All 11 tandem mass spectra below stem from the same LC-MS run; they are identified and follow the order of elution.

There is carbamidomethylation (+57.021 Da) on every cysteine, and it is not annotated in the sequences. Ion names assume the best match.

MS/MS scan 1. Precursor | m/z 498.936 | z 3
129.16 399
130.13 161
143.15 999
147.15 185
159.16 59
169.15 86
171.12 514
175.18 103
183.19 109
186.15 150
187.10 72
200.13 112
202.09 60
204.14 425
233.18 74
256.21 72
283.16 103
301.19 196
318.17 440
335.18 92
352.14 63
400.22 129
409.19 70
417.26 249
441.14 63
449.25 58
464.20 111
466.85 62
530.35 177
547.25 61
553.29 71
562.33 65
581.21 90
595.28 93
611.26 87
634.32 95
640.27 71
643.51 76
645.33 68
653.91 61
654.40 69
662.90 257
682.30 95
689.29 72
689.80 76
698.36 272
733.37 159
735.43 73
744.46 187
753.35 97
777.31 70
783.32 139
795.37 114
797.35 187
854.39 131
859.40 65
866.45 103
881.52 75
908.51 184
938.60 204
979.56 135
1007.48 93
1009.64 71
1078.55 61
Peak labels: y1 at 147.15; y2 at 204.14; y3 at 318.17; y4 at 417.26; y5 at 530.35; y6 at 643.51; y7 at 744.46; y8 at 881.52; y8(2+) at 441.14; y9 at 938.60; y10 at 1009.64; y11(2+) at 562.33; y13(2+) at 634.32; y14(2+) at 662.90; y15(2+) at 698.36; b2 at 171.12; b12 at 1078.55; y1-18 at 129.16; y2-18 at 186.15; y3-17 at 301.19; y4-17 at 400.22; y11-18(2+) at 553.29; y14-18(2+) at 653.91; b9-18 at 733.37; a2 at 143.15; a3 at 200.13
Proposed peptide: VAGGSNAGHTIIVNGK (prob. 0.99)
Modified residues: none
Calculated monoisotopic mass: 1493.7950 Da
Explained intensity: 62%
Source protein: Adenylosuccinate synthetase (AB1Y20_022630, A0AB34JHJ6)

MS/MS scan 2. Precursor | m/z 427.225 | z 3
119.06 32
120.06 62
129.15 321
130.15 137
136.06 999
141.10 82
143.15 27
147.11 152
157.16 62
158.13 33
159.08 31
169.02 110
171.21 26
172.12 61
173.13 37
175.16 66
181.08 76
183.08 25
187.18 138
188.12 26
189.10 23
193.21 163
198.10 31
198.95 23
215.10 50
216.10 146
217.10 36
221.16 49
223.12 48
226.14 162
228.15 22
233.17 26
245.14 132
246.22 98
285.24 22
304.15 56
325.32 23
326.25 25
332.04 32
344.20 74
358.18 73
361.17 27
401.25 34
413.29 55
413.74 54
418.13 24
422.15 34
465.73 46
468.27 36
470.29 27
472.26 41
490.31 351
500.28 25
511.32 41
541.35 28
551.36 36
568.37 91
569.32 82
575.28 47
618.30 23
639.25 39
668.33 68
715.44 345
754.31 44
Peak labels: y1 at 147.11; y2 at 246.22; y4 at 490.31; y6 at 715.44; y8(2+) at 465.73; b2 at 187.18; y1-18 at 129.15; y2-18 at 228.15; y4-18 at 472.26; b2-18 at 169.02; F immonium at 120.06; Y immonium at 136.06
Proposed peptide: EGYSQPKPFVK (prob. 0.99)
Modified residues: none
Calculated monoisotopic mass: 1278.6608 Da
Explained intensity: 50%
Source protein: Nucleotidyl transferase domain-containing protein (AB1Y20_005057, A0AB34J3K0)

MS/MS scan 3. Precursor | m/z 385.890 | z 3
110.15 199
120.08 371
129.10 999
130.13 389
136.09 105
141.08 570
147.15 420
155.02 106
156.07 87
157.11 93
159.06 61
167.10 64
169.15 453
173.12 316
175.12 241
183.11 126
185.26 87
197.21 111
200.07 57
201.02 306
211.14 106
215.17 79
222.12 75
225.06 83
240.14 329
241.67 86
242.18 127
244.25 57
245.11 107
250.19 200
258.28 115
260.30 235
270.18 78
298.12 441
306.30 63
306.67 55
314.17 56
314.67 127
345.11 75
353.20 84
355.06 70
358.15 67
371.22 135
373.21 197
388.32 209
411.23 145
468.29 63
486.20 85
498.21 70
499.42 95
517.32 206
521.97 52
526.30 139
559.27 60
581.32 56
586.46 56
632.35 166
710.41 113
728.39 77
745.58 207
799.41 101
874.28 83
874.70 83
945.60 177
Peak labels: y1 at 147.15; y2 at 260.30; y3 at 388.32; y4 at 517.32; y5 at 632.35; y6 at 745.58; y6(2+) at 373.21; y8 at 945.60; y9(2+) at 521.97; b2 at 211.14; b4 at 411.23; y1-18 at 129.10; y2-18 at 242.18; y4-18 at 499.42; a2 at 183.11
Proposed peptide: LPAELDEKLK (prob. 0.99)
Modified residues: none
Calculated monoisotopic mass: 1154.6547 Da
Explained intensity: 33%
Source protein: Acetyl-CoA carboxylase (AB1Y20_014521, A0AB34IBJ9)

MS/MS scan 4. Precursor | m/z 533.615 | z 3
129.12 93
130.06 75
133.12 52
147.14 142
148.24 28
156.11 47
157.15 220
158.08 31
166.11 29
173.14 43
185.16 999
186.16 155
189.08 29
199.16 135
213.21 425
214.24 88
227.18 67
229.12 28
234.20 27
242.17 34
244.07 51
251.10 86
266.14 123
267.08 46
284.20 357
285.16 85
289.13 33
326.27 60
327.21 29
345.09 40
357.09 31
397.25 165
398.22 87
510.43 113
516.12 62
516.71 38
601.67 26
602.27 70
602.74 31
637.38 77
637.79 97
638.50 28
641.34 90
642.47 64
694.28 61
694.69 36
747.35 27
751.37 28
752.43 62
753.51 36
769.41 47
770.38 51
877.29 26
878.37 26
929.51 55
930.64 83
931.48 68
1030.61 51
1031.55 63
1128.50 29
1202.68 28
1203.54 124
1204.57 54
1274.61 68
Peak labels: y1 at 147.14; y2 at 284.20; y3 at 397.25; y4 at 510.43; y5 at 641.34; y6 at 769.41; y7 at 929.51; y8 at 1030.61; y11(2+) at 637.79; b2 at 213.21; b3 at 326.27; y1-18 at 129.12; y2-18 at 266.14; y6-17 at 752.43; y9-17 at 1128.50; a2 at 185.16; y3(2+) or b4(2+) at 199.16; y6-17 M+1 at 753.51
Proposed peptide: VLLAGDTCQMIIHK (prob. 0.99)
Modified residues: only the fixed ones
Calculated monoisotopic mass: 1597.8320 Da
Explained intensity: 54%
Source protein: DUF6815 domain-containing protein (AB1Y20_002247, A0AB34J8L2)

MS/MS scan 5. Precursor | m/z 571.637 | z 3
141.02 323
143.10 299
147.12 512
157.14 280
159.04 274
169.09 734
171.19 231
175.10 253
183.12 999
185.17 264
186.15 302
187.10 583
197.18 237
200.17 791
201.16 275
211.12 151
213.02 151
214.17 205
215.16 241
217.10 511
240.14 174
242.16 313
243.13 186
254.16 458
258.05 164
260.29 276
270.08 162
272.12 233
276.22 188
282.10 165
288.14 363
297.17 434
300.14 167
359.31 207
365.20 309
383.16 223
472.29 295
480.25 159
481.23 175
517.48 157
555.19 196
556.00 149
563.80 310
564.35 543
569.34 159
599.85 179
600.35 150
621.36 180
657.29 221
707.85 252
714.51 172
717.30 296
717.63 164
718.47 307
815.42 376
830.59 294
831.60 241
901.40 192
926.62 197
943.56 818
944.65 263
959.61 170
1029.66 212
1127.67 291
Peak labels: y1 at 147.12; y2 at 276.22; y4 at 517.48; y6 at 717.30; y6(2+) at 359.31; y7 at 830.59; y8(2+) at 480.25; y9 at 1029.66; y10(2+) at 563.80; y12(2+) at 657.29; y13(2+) at 707.85; y13(3+) at 472.29; b2 at 187.10; b3 at 300.14; b2-18 at 169.09; b3-18 at 282.10; b4-18 at 383.16; b6-18 at 569.34; a2 at 159.04; a3 at 272.12
Proposed peptide: EGITDAPAQIAELKEK (prob. 0.99)
Modified residues: none
Calculated monoisotopic mass: 1711.8992 Da
Explained intensity: 30%
Source protein: Aconitate hydratase B (AB1Y20_016560, A0AB34IB11)

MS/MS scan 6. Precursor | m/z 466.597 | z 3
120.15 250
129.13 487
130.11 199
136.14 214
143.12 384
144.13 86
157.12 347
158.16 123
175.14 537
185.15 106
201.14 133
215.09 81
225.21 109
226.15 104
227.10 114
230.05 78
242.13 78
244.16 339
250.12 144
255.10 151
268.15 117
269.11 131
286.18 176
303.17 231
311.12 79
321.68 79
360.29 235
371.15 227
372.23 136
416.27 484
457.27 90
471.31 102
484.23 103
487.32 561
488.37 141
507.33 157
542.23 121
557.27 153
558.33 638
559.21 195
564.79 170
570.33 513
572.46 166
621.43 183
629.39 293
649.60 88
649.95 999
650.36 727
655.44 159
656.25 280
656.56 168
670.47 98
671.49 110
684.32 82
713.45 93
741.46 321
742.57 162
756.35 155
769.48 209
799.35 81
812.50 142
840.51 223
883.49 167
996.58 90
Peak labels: y1 at 175.14; y2 at 303.17; y3 at 416.27; y4 at 487.32; y4(2+) at 244.16; y5 at 558.33; y6 at 629.39; y9(2+) at 507.33; y10(2+) at 564.79; y11(2+) at 621.43; y12(2+) at 649.95; b2 at 157.12; b6 at 656.25; b7 at 769.48; b8 at 840.51; y2-17 at 286.18; y9-17 at 996.58; a2 at 129.13; a3 at 242.13; y4 M+1 at 488.37; y5 M+1 at 559.21
Proposed peptide: VGIDRDLAAALQR (prob. 0.99)
Modified residues: none
Calculated monoisotopic mass: 1396.7787 Da
Explained intensity: 49%
Source protein: FAD/NAD(P)-binding domain-containing protein (AB1Y20_016055, A0AB34K2N0)

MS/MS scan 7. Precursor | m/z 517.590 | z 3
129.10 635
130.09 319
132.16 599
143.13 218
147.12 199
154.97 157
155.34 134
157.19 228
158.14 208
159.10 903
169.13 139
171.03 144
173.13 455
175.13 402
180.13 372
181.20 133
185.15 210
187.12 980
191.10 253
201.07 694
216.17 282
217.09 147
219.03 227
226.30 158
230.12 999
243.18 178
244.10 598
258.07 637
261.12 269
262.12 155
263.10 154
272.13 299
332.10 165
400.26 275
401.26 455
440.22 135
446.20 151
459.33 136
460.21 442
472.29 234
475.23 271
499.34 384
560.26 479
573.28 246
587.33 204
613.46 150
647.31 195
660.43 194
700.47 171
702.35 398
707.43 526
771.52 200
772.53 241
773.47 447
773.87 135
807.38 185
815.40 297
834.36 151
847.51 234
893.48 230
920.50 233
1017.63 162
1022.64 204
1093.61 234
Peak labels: y1 at 147.12; y2 at 244.10; y4 at 459.33; y5 at 560.26; y6 at 707.43; y7 at 893.48; y8 at 1022.64; y9 at 1093.61; y11(2+) at 647.31; b2 at 258.07; y1-18 at 129.10; b4-18 at 440.22; a2 at 230.12; W immonium at 159.10
Proposed peptide: AWAEAEWFTSKPK (prob. 0.99)
Modified residues: none
Calculated monoisotopic mass: 1549.7565 Da
Explained intensity: 31%
Source protein: Aconitate hydratase B (AB1Y20_016560, A0AB34IB11)

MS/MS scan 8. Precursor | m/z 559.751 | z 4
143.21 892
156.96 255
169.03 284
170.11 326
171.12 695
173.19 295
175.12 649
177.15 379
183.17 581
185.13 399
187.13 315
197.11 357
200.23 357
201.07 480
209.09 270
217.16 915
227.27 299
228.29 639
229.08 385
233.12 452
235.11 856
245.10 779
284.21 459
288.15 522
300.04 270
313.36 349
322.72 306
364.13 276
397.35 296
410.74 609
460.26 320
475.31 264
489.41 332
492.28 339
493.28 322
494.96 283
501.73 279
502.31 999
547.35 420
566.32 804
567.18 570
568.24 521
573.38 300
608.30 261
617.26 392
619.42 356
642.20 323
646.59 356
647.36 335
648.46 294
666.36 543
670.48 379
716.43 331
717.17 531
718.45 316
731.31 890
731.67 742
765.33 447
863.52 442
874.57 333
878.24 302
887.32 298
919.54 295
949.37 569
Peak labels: y1 at 175.12; y4 at 489.41; b2 at 300.04; b3 at 460.26; b6 at 919.54; b9(2+) at 608.30; b14(2+) at 874.57; y1-18 at 156.96
Proposed peptide: WLCWLCAQPTCASLGCPR (prob. 0.90)
Modified residues: only the fixed ones
Calculated monoisotopic mass: 2234.9846 Da
Explained intensity: 10%
Source protein: ubiquitinyl hydrolase 1 (AB1Y20_020183, A0AB34JW76)

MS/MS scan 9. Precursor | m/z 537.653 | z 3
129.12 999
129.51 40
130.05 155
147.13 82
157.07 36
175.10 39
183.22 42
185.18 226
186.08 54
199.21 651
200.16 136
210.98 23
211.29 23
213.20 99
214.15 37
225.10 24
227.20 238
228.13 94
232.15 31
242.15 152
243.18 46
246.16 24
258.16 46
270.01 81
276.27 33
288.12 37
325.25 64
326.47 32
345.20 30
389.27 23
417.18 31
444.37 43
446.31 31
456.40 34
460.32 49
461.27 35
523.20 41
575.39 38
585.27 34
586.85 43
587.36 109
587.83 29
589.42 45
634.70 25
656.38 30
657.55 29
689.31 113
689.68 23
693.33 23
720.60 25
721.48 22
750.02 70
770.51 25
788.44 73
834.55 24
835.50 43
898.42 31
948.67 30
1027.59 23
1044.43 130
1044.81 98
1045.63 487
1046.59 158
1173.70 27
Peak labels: y1 at 147.13; y2 at 276.27; y4 at 460.32; y5 at 589.42; y7 at 834.55; y9 at 1044.43; y10(2+) at 586.85; b2 at 227.20; b8(2+) at 446.31; y1-18 at 129.12; y2-18 at 258.16; y9-17 at 1027.59; a2 at 199.21
Proposed peptide: LLVLKPLNMEALEK (prob. 0.99)
Modified residues: none
Calculated monoisotopic mass: 1609.9477 Da
Explained intensity: 42%
Source protein: ABC transporter domain-containing protein (AB1Y20_017959, A0AB34JM39)

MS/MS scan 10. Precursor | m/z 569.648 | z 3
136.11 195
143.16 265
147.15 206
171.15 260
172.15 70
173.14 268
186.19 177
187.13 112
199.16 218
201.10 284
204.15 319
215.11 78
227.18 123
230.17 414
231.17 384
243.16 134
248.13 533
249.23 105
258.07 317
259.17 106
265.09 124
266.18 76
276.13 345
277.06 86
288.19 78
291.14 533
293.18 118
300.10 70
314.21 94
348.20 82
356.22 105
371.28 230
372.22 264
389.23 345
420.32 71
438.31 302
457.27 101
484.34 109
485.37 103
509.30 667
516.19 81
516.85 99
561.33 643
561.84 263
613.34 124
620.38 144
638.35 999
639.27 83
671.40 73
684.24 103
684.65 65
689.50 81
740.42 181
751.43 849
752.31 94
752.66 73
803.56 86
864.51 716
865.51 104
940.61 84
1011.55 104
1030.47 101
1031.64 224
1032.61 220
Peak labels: y1 at 147.15; y4(2+) at 230.17; y6 at 689.50; y9 at 1030.47; y9(2+) at 516.19; b2 at 171.15; b3 at 300.10; y3-17 at 371.28; y6-18 at 671.40; a2 at 143.16; Y immonium at 136.11
Proposed peptide: VAEYLTPMLTEALKK (prob. 0.90)
Modified residues: none
Calculated monoisotopic mass: 1705.9324 Da
Explained intensity: 14%
Source protein: Gfo/Idh/MocA-like oxidoreductase N-terminal domain-containing protein (AB1Y20_012097, A0AB34IR29)

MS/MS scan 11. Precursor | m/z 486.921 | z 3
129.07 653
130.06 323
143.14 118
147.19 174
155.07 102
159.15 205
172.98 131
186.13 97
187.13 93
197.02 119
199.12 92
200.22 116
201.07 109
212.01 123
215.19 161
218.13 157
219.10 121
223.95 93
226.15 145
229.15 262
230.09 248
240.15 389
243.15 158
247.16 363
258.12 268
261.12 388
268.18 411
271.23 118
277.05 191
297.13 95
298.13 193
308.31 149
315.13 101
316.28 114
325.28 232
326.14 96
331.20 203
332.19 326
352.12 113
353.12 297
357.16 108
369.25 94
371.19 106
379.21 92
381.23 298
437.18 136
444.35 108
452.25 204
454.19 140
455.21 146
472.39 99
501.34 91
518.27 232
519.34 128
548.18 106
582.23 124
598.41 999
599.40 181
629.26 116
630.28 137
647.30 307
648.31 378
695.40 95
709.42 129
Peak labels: y1 at 147.19; y2 at 261.12; y3 at 332.19; y4 at 518.27; y5 at 647.30; b2 at 258.12; b3 at 371.19; b6(2+) at 357.16; y1-18 at 129.07; y2-18 at 243.15; y5-18 at 629.26; y5-17 at 630.28; b4-18 at 454.19; b4-17 at 455.21; b6-18 at 695.40; W immonium at 159.15
Proposed peptide: EQLTQLVEWANK (prob. 0.99)
Modified residues: none
Calculated monoisotopic mass: 1457.7514 Da
Explained intensity: 29%
Source protein: Aminotransferase class I/classII large domain-containing protein (AB1Y20_015274, A0AB34JX97)

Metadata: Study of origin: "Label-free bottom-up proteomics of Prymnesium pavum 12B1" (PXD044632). Species: Prymnesium parvum. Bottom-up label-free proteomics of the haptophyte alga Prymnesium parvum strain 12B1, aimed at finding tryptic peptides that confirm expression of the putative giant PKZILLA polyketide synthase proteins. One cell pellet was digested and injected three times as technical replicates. The sample: strain: 12B1; material: lyophilized cell pellet; extract: tryptic peptides (urea/SDS lysate). Proteins were proteolysed with trypsin. The measurements used Orbitrap Fusion as the mass spectrometer and HCD for fragmentation. Fragments were measured at unit resolution, so match them within 0.5 m/z.